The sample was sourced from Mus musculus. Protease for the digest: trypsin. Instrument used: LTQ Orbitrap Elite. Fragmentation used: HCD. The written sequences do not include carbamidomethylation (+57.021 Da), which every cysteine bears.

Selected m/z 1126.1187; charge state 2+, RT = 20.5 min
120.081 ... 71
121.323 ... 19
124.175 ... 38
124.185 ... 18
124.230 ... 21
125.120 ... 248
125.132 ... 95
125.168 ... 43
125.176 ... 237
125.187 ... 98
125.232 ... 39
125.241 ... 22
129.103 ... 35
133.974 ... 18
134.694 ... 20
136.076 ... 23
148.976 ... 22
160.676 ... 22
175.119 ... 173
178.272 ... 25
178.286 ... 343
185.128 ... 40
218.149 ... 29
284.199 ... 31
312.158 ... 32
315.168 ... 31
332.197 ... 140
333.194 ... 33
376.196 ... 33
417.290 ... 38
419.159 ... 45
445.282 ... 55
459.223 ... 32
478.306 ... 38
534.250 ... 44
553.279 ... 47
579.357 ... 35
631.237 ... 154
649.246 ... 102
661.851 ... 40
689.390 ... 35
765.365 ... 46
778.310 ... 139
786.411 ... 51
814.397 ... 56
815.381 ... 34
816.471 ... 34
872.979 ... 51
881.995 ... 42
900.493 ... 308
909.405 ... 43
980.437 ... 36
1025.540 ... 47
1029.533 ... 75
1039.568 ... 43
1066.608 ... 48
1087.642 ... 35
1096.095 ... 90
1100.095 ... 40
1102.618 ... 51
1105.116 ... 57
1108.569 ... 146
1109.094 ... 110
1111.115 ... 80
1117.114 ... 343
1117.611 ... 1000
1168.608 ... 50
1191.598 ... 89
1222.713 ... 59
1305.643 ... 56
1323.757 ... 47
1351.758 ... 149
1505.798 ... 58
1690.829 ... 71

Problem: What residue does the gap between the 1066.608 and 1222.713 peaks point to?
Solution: The spacing of 156.105 matches arginine (R), whose residue mass is 156.101.

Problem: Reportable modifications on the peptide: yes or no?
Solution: None.

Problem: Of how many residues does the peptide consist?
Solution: The peptide has 20 residues.

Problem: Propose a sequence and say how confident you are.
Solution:
1. LAFLVGQSIHREPNLSLSNR, near certain, 99%

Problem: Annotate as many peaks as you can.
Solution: {"imm(F)": 120.081, "y1": 175.119, "b2": 185.128, "int. NLS": 315.168, "b3": 332.197, "y3": 376.196, "a4": 417.290, "b4": 445.282, "y11^2": 661.851, "y6": 689.390, "y7-NH3": 786.411, "b8": 816.471, "b16-H2O^2": 872.979, "b16^2": 881.995, "y8": 900.493, "y18-NH3^2": 1025.540, "y9": 1029.533, "b10": 1066.608, "precursor-H2O^2": 1117.114, "precursor-NH3^2": 1117.611, "y10-NH3": 1168.608, "b11": 1222.713, "y11-NH3": 1305.643, "a12": 1323.757, "b12": 1351.758, "y13-NH3": 1505.798}